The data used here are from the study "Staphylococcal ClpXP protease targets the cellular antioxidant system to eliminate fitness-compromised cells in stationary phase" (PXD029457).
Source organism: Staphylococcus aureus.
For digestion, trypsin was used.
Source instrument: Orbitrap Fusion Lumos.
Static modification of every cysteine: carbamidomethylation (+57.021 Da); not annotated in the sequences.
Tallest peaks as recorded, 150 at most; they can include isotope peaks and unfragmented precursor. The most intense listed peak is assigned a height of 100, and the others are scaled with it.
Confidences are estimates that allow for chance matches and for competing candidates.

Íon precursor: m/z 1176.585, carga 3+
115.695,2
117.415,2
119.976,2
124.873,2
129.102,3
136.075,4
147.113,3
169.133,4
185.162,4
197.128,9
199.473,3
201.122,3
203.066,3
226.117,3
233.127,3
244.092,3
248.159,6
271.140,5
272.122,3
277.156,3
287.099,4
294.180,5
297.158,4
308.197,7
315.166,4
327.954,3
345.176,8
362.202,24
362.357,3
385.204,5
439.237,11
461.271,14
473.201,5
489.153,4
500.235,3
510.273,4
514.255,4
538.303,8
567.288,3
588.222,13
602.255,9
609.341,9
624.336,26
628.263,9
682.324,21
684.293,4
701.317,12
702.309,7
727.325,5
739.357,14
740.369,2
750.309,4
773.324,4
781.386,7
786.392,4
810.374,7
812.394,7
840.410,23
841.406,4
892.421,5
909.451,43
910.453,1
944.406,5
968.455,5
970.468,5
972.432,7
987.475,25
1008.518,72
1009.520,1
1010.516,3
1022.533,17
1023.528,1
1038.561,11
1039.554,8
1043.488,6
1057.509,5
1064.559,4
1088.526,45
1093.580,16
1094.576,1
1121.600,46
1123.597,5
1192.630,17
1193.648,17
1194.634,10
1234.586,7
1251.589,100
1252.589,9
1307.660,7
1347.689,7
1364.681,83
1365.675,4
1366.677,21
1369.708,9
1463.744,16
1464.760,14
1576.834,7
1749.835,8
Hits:
1. VPPIMAGDQVLAN(deam)GVIDSDGNVIYTFTDYVNTK: very likely, 90%
2. VPPIMAGDQVLANGVIDSDGNVIYTFTDYVNTK picked at isotope +1: long shot, 5%
Matched intensity: 68% | Bond coverage: 24 of 32
Annotated peaks (first sequence): 1251.589 (y10); 1364.681 (b14); 1008.518 (b10); 1121.600 (b11); 1088.526 (y9); 909.451 (b9); 624.336 (y5); 987.475 (y8); 362.202 (y3); 840.410 (y7); 1192.630 (b12); 1463.744 (b15); 1464.760 (b15 M+1); 739.357 (y6); 461.271 (y4); 439.237 (int(PPIM)); 1252.589 (y10 M+1); 609.341 (b6); 197.128 (b2); 538.303 (b5); 1749.835 (y15); 345.176 (y3-NH3); 1576.834 (b16); 781.386 (b8); 1307.660 (b13); 308.197 (int(PPI)); 248.159 (y2); 271.140 (int(GNV)); 892.421 (b9-NH3); 294.180 (b3); 169.133 (a2); 510.273 (int(PPIMA)); 315.166 (int(VNT)); 287.099 (int(DGN)); 136.075 (Imm-Y); 1365.675 (b14 M+1); 841.406 (y7 M+1); 244.092 (int(DQ)); 129.102 (y1-H2O); 277.156 (int(IY)); 272.122 (int(N(deam)GV)); 203.066 (int(DS)); 147.113 (y1); 910.453 (b9 M+1); 1009.520 (b10 M+1)